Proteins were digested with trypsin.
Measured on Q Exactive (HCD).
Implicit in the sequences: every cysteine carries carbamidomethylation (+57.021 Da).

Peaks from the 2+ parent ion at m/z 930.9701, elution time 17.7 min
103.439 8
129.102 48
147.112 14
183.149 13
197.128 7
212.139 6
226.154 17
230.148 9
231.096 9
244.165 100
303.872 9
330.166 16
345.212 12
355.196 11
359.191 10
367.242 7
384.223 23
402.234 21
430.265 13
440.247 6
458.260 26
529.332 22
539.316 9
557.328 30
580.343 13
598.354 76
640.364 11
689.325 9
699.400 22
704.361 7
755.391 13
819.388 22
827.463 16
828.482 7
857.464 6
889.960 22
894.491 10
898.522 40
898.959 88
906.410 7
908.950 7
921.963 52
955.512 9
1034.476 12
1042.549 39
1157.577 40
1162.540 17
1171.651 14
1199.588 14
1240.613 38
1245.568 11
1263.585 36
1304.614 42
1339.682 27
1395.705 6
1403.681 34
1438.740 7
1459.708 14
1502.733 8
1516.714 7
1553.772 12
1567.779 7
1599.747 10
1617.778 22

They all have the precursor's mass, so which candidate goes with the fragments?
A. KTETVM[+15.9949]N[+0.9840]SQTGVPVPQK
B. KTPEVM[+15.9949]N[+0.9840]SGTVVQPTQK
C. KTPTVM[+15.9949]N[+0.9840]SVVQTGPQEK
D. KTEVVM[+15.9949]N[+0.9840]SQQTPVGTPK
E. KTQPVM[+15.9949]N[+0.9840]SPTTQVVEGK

D - KTEVVM[+15.9949]N[+0.9840]SQQTPVGTPK. Matched b and y ion counts: 4 for A, 2 for B, 2 for C, 26 for D and 2 for E.

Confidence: 0.99
Explained peaks: 129.102: y1-H2O, 147.112: y1, 197.128: internal PV, 212.139: b2-H2O, 226.154: y2-H2O, 230.148: b2, 231.096: internal TE, 244.165: y2, 330.166: internal TEV, 345.212: y3, 355.196: internal TPVG, 359.191: b3, 384.223: y4-H2O, 402.234: y4, 430.265: a4, 440.247: b4-H2O, 458.260: b4, 529.332: a5, 539.316: b5-H2O, 557.328: b5, 580.343: y6-H2O, 598.354: y6, 640.364: b6-CH4SO, 699.400: y7, 704.361: b6, 755.391: b7-CH4SO, 819.388: b7, 827.463: y8, 906.410: b8, 921.963: precursor-H2O^2, 955.512: y9, 1034.476: b9, 1042.549: y10, 1157.577: y11, 1162.540: b10, 1199.588: b11-CH4SO, 1240.613: y12-CH4SO, 1245.568: b11-H2O, 1263.585: b11, 1304.614: y12, 1339.682: y13-CH4SO, 1395.705: b13-CH4SO, 1403.681: y13, 1459.708: b13, 1502.733: y14, 1516.714: b14, 1553.772: b15-CH4SO, 1599.747: b15-H2O, 1617.778: b15